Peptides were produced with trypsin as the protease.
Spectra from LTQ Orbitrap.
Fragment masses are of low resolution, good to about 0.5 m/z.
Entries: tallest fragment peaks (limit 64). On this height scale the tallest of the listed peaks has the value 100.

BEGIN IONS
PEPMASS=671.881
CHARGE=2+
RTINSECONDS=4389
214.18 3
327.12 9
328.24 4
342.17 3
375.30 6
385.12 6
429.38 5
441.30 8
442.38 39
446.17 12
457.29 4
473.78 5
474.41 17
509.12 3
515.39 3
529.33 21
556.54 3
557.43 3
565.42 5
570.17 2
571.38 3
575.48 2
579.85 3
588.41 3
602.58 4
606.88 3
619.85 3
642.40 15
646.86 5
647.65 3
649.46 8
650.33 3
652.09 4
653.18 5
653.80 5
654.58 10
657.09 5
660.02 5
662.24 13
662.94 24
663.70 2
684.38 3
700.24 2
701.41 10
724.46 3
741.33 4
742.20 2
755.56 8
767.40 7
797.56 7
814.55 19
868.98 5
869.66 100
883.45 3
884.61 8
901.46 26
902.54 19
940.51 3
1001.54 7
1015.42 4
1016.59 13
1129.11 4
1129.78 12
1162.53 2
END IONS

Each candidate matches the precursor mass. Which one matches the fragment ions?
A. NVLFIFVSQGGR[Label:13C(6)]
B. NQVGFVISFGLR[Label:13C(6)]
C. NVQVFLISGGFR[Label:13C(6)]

C, which is NVQVFLISGGFR[Label:13C(6)]. Matches (b and y ions) = 9 for A, 4 for B and 18 for C.

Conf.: secure
Identified fragments: y3+ 385.12; y4+ 442.38; y5+ 529.33; y6+ 642.40; y7+ 755.56; y9+ 1001.54; y10+ 1129.78; b2+ 214.18; b3+ 342.17; b4+ 441.30; b5+ 588.41; b6+ 701.41; b7+ 814.55; b8+ 901.46; b11+ 1162.53; b5-NH3+ 571.38; b6-NH3+ 684.38; b7-NH3+ 797.56; b8-H2O+ 883.45; b9-H2O+ 940.51; parent-H2O++ 662.94